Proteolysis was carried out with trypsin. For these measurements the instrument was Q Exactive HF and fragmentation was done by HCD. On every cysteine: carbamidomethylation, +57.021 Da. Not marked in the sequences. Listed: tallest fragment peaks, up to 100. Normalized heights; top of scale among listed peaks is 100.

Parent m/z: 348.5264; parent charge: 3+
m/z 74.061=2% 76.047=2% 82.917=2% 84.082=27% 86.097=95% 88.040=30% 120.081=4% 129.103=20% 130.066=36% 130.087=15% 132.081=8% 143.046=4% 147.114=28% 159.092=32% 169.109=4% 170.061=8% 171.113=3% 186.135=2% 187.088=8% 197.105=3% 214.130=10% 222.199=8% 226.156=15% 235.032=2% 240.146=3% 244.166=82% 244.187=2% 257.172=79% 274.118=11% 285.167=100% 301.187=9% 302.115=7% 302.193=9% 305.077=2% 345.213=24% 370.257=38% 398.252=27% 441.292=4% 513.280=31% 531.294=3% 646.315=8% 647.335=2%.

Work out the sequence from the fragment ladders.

For the precursor at m/z 348.5264 in charge state 3+, the neutral mass is 1042.557 Da.

With water plus a proton (19.018) as the starting point, the y ladder from the C-terminus reads:
y1 147.114: +128.096 = K
y2 244.166: +97.052 = P
y3 345.213: +101.047 = T
y4 531.294: +186.081 = W
y5 646.315: +115.021 = D
Gap between the last y ion and the whole peptide (MH+): 397.25 = unidentified residues

b ions: N-terminus first, starting mass one proton (1.007):
b2 214.130: +213.123 = maybe G + R, or N + V; order not shown
b3 285.167: +71.037 = A
b4 398.252: +113.085 = L/I
b5 513.280: +115.028 = D

That gives (213.123 Da)ALDWTPK; these steps do not settle the rest. L stands for leucine or isoleucine, which have the same mass.

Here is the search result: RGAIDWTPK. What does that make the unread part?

213.123 = RG (calculated 213.123)
The whole peptide comes to 1042.556 Da, against 1042.557 measured.

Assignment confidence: 99%
Assignments: y1^2+ = 74.061, K-NH3 immonium = 84.082, L/I immonium = 86.097, D immonium = 88.040, y1-H2O = 129.103, y1-NH3 = 130.087, y1 = 147.114, W immonium = 159.092, a2 = 186.135, b2-NH3 = 197.105, b2 = 214.130, y2-H2O = 226.156, y2 = 244.166, a3 = 257.172, int(DW-CO) = 274.118, b3 = 285.167, int(DW) = 302.115, y3 = 345.213, a4 = 370.257, b4 = 398.252, b5 = 513.280, y4 = 531.294, y5 = 646.315